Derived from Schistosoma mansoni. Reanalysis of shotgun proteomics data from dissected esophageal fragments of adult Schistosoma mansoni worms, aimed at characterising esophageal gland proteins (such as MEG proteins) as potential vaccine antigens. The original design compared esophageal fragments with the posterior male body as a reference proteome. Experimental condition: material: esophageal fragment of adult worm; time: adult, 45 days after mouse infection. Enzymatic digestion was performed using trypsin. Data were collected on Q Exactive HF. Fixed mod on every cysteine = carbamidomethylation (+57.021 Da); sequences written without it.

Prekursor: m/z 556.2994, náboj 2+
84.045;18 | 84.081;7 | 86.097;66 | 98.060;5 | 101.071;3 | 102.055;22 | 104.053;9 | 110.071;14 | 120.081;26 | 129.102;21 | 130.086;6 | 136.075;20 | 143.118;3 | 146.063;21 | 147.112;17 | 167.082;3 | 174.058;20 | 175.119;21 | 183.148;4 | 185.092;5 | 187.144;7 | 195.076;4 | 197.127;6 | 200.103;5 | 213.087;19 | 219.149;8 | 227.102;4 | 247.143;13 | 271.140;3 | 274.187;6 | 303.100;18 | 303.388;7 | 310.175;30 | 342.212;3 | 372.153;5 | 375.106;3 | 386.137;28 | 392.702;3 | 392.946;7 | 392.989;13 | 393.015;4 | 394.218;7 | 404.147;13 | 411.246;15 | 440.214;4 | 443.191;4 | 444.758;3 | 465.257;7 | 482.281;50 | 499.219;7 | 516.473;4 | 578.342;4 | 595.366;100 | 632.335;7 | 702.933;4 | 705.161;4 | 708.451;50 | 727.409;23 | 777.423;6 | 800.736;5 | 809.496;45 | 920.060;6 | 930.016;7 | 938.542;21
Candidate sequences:
* [+42.0106]-METIIAHVR: secure, 99%
Backbone bonds with an ion: 8 of 8; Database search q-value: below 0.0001; Protein's organism: Schistosoma mansoni; Precursor neutral mass: 1110.584 Da; Stretches of unproven order: none
Fragment matches: immonium E-H2O (84.045); immonium L/I (86.097); immonium E (102.055); immonium M (104.053); immonium H (110.071); a1+ (146.063); b1+ (174.058); y1+ (175.119); y2+ (274.187); b2+ (303.100); b3-H2O+ (386.137); y3-NH3+ (394.218); b3+ (404.147); y3+ (411.246); y4-NH3+ (465.257); y4+ (482.281); b4-H2O+ (499.219); y5-NH3+ (578.342); y5+ (595.366); y6+ (708.451); y7+ (809.496); y8+ (938.542)